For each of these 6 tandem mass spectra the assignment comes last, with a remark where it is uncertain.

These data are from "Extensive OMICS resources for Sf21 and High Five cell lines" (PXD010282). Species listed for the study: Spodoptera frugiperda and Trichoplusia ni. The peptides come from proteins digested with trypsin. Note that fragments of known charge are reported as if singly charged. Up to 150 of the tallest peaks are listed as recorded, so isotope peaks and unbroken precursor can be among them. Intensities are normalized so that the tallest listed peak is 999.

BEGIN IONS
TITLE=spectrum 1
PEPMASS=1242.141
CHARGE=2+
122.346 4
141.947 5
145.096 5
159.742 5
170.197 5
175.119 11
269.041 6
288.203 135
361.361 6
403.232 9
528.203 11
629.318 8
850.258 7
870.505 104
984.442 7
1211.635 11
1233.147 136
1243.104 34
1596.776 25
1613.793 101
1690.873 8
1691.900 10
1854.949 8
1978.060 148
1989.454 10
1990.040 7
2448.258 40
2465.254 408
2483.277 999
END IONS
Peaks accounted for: 175.119 (y1+); 288.203 (y2+); 403.232 (y3+); 870.505 (y7+); 1978.060 (y18+); 1613.793 (b15+); 1854.949 (b17+); 1233.147 (parent-H2O++); 2483.277 (parent+)
Rank 1: QVYDSGTIFAPAILDIKPEDLR plus a sodium ion in place of a proton (+21.982 Da), site not determined
Match confidence: 40%

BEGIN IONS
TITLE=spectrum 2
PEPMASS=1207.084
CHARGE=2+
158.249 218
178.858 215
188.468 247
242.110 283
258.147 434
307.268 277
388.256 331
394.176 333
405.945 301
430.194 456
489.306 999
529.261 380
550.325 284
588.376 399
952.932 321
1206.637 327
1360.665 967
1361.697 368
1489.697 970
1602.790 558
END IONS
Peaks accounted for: 388.256 (y3+); 489.306 (y4+); 588.376 (y5+); 1360.665 (y12+); 1489.697 (y13+); 1602.790 (y14+); 258.147 (y2-NH3+); 430.194 (b5-H2O+); 529.261 (b6-H2O+)
Rank 1: SASTTVYTLEGN(+0.98)DEENLVTLQK
Match confidence: 50%
Other candidates: SASTTVYTLEGNDEEN(+0.98)LVTLQK, probability 35%
Localization is not certain.
Protein: Neural/ectodermal development factor IMP-L2-like (LOC113505608, A0A7E5WV81)

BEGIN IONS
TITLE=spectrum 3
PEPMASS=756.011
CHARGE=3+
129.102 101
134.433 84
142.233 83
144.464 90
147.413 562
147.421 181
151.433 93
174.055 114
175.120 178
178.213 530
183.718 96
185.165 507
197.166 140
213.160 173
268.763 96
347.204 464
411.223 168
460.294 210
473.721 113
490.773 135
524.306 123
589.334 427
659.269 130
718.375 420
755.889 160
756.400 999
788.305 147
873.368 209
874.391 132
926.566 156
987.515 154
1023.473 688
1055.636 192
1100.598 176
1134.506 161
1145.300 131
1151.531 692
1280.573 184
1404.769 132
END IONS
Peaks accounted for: 175.120 (y1+); 347.204 (y3+); 460.294 (y4+); 589.334 (y5+); 718.375 (y6+); 1023.473 (y8+); 1151.531 (y9+); 1280.573 (y10+); 213.160 (b2+); 873.368 (b8+); 1134.506 (y9-NH3+); 185.165 (a2+); 659.269 (PDGEM(+15.99)L internal)
Rank 1: LVDPDGEM(+15.99)LEQSW(+31.99)EEIATR
Match confidence: 85%
Mods: oxidation on M8 and dioxidation on W13 | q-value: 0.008 | Protein: Phosphoacetylglucosamine mutase (LOC113495499, A0A7E5VP73)

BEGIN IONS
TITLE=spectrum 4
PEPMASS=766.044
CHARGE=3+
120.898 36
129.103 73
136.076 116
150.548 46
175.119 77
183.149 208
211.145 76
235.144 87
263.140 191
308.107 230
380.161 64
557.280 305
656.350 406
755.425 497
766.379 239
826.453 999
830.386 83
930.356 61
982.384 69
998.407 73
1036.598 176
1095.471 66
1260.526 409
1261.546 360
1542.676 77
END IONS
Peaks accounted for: 175.119 (y1+); 557.280 (y5+); 656.350 (y6+); 755.425 (y7+); 826.453 (y8+); 1036.598 (y10+); 263.140 (b2+); 1260.526 (b10+); 235.144 (a2+); 183.149 (PI-CO internal); 211.145 (PI internal); 136.076 (imm. Y)
Rank 1: VYIWHMN(+0.98)GEEPIAVVSGHTR
Match confidence: 90%
Mods: deamidation on N7 | Protein: WD repeat-containing protein 26 (LOC113497806, A0A7E5VZ16)

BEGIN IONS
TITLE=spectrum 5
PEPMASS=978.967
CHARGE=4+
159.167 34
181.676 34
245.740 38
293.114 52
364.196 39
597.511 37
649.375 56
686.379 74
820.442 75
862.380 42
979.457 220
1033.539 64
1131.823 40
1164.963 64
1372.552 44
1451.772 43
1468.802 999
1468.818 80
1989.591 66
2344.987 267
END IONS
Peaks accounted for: 820.442 (y7+); 686.379 (y13++); 1468.802 (y14+); 293.114 (b2+); 2344.987 (b20+); 1451.772 (y14-NH3+)
Rank 1: EYVLLHENSKDDAQDDDNQDVPPLGANVTTTEQLK at M+1
Match confidence: 60%

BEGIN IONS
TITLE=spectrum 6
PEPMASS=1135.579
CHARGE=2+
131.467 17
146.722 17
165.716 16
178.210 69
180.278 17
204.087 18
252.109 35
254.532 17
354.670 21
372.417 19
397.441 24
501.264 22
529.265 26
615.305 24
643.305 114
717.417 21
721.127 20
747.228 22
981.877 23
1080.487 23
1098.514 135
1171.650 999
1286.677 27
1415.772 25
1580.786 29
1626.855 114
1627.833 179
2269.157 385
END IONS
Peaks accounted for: 1171.650 (y10+); 1286.677 (y11+); 1626.855 (y14+); 529.265 (b4+); 643.305 (b5+); 1098.514 (b9+); 501.264 (y4-NH3+); 1080.487 (b9-H2O+); 2269.157 (parent+); 252.109 (HN internal)
Rank 1: FLMHNPDKDPPFIAQETLR at M+1
Match confidence: 60%